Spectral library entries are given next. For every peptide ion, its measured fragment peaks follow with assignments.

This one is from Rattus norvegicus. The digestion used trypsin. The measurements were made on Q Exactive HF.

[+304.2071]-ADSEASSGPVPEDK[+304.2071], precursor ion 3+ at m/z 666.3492
    110.071; 5
    116.071; 2
    155.082; 5 (internal GP)
    169.134; 16
    173.092; 2
    175.119; 1
    199.108; 6 (internal PE-CO)
    214.082; 1
    215.139; 2
    226.155; 3
    227.103; 5 (internal PE)
    230.170; 4
    232.177; 1
    233.180; 3
    242.114; 2 (internal SGP)
    305.215; 5 (intact tag)
    313.187; 2
    323.225; 6
    342.130; 2 (internal PED)
    348.257; 2 (a1)
    376.252; 3 (b1)
    388.288; 3
    440.283; 1
    451.320; 15 (y1)
    487.231; 1
    491.279; 9 (b2)
    496.237; 2
    560.300; 2 (b3-H2O)
    566.347; 22 (y2)
    578.311; 6 (b3)
    677.380; 2 (y3-H2O)
    679.357; 3 (a4)
    689.343; 5 (b4-H2O)
    695.390; 17 (y3)
    707.354; 31 (b4)
    750.396; 2 (a5)
    760.379; 2 (b5-H2O)
    774.433; 4 (y4-H2O)
    778.391; 27 (b5)
    792.443; 100 (y4)
    837.425; 2 (a6)
    847.412; 8 (b6-H2O)
    865.422; 13 (b6)
    916.433; 6
    924.460; 2 (a7)
    934.443; 9 (b7-H2O)
    952.455; 4 (b7)
    953.458; 5
    981.482; 2 (a8)
    989.568; 2
    991.465; 6 (b8-H2O)
    992.468; 11
    1009.476; 34 (b8)
    1106.529; 3 (b9)
    1177.602; 5 (a10)
    1205.597; 6 (b10)
    1678.840; 1
    1683.859; 2
    1837.979; 8
    1841.991; 9
    1999.111; 6
    2342.214; 3
    2348.235; 2
    2505.359; 4
Confidence: firm

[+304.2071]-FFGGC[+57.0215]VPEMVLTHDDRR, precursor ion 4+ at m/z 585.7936
    110.071; 6 (H immonium)
    115.050; 3 (internal GG)
    120.081; 20 (F immonium)
    136.076; 3
    175.119; 16 (y1)
    184.072; 6
    186.124; 2
    199.108; 8 (internal PE-CO)
    214.119; 4
    227.103; 16 (internal PE)
    232.111; 3
    305.215; 3 (intact tag)
    313.209; 3 (y2-H2O)
    314.194; 3 (y2-NH3)
    323.225; 2
    327.166; 3
    331.220; 13 (y2)
    358.144; 13 (internal PEM)
    418.298; 3
    424.288; 4 (a1)
    426.235; 3
    429.218; 4 (y3-NH3)
    446.247; 3 (y3)
    452.283; 29 (b1)
    456.736; 3 (y7++)
    456.894; 5 (y11+++)
    457.211; 4 (internal VPEM)
    489.278; 3
    599.351; 20 (b2)
    604.305; 2
    646.410; 2
    656.373; 22 (b3)
    675.833; 7 (y11-H2O++)
    681.308; 3 (y5-NH3)
    691.337; 6
    698.333; 2 (y5)
    713.394; 27 (b4)
    730.421; 4
    739.348; 2
    782.355; 6 (y6-NH3)
    782.416; 32
    792.384; 11
    799.382; 2 (y6)
    845.430; 13 (a5)
    873.425; 30 (b5)
    895.438; 6 (y7-NH3)
    923.432; 3
    972.494; 3 (b6)
    978.484; 2
    994.508; 3 (y8-NH3)
    1011.533; 7 (y8)
    1038.456; 7
    1125.549; 4 (y9-NH3)
    1142.573; 20 (y9)
    1166.563; 3
    1194.557; 4
    1212.569; 5
    1253.603; 6 (y10-H2O)
    1271.616; 18 (y10)
    1351.648; 12 (y11-NH3)
    1368.669; 100 (y11)
    1467.737; 8 (y12)
    1684.791; 2 (y14)
    1741.807; 3 (y15)
Confidence: firm

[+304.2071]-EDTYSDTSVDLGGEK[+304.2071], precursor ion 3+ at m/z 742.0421
    110.071; 18
    136.076; 39 (Y immonium)
    230.170; 23
    232.177; 7
    233.180; 12
    286.104; 6
    305.215; 32 (intact tag)
    323.225; 23
    348.257; 7
    376.252; 13
    388.288; 17
    418.299; 7
    434.257; 7 (b1)
    440.283; 6
    451.320; 44 (y1)
    468.278; 7
    508.342; 35
    523.321; 10
    548.373; 8
    549.285; 8 (b2)
    621.426; 13
    632.322; 6 (b3-H2O)
    637.385; 33 (y3)
    650.333; 29 (b3)
    683.376; 6
    692.465; 9
    694.406; 50 (y4)
    795.386; 8 (b4-H2O)
    807.491; 11 (y5)
    813.396; 37 (b4)
    847.500; 7
    882.417; 7 (b5-H2O)
    900.427; 15 (b5)
    904.545; 11
    916.479; 8
    922.518; 15 (y6)
    961.565; 14
    976.541; 9
    979.454; 13
    1015.456; 24 (b6)
    1078.523; 10
    1095.548; 11
    1098.492; 7 (b7-H2O)
    1107.630; 15
    1116.503; 10 (b7)
    1167.514; 12
    1175.668; 15
    1185.524; 27 (b8-H2O)
    1320.692; 7
    1322.737; 58
    1325.734; 16
    1326.725; 28
    1327.754; 29
    1361.769; 7
    1383.817; 11
    1417.632; 8 (b10)
    1475.812; 18
    1483.882; 100
    1491.840; 6
    1492.837; 14
    1575.874; 7
    1603.870; 78
    1716.955; 36
    1880.019; 10
Confidence: firm

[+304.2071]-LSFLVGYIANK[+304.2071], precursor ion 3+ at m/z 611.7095
    119.049; 3
    120.081; 8 (F immonium)
    136.076; 81 (Y immonium)
    157.097; 2 (internal VG)
    157.133; 3 (internal IA-CO)
    185.129; 2 (internal IA)
    193.097; 6 (internal GY-CO)
    221.092; 4 (internal GY)
    230.170; 4
    233.180; 3
    249.160; 4 (internal YI-CO)
    270.181; 1 (internal LVG)
    277.154; 2 (internal YI)
    305.214; 10 (intact tag)
    320.161; 1 (internal VGY)
    334.176; 2 (internal GYI)
    348.256; 3
    388.288; 9
    390.303; 2 (a1)
    397.758; 1
    418.299; 9 (b1)
    440.283; 1
    450.318; 1
    451.320; 22 (y1)
    487.320; 3 (b2-H2O)
    505.331; 10 (b2)
    528.823; 1
    543.256; 2
    548.337; 7 (y2-NH3)
    564.360; 2
    565.363; 43 (y2)
    576.331; 3
    588.405; 2
    618.391; 1 (y3-H2O)
    619.373; 9 (y3-NH3)
    624.404; 6 (a3)
    634.390; 13 (b3-H2O)
    636.400; 70 (y3)
    647.368; 2
    651.396; 3
    652.399; 59 (b3)
    696.391; 1
    732.457; 2 (y4-NH3)
    737.488; 9 (a4)
    747.472; 2 (b4-H2O)
    749.484; 15 (y4)
    764.480; 3
    765.483; 100 (b4)
    769.369; 1
    836.556; 3 (a5)
    864.551; 31 (b5)
    893.577; 5 (a6)
    912.548; 2 (y5)
    920.570; 3
    921.572; 97 (b6)
    969.569; 6 (y6)
    1056.641; 10 (a7)
    1084.637; 20 (b7)
Confidence: firm